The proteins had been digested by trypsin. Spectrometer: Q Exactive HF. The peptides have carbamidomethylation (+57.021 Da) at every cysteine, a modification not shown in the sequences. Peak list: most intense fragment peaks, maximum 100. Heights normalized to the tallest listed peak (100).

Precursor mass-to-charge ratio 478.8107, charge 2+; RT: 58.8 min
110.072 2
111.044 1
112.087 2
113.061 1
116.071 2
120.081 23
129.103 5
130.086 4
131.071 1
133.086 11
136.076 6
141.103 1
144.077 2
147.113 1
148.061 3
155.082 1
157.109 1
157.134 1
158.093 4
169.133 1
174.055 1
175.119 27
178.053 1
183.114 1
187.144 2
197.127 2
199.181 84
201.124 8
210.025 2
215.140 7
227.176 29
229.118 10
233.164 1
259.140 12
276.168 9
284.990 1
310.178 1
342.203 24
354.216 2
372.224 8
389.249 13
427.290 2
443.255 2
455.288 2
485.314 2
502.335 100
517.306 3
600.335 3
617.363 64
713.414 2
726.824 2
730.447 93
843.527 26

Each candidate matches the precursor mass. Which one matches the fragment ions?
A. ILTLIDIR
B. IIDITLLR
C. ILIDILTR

Candidate C.

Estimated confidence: confident, 99%
Annotation: 112.087 [imm R-NH3], 157.109 [y1-H2O], 158.093 [y1-NH3], 175.119 [y1], 187.144 [internal LT-CO], 197.127 [internal LT-H2O], 199.181 [a2], 201.124 [internal ID-CO], 215.140 [internal LT], 227.176 [b2], 229.118 [internal ID], 259.140 [y2-NH3], 276.168 [y2], 342.203 [internal LID], 372.224 [y3-NH3], 389.249 [y3], 427.290 [a4], 455.288 [b4], 485.314 [y4-NH3], 502.335 [y4], 600.335 [y5-NH3], 617.363 [y5], 713.414 [y6-NH3], 730.447 [y6], 843.527 [y7]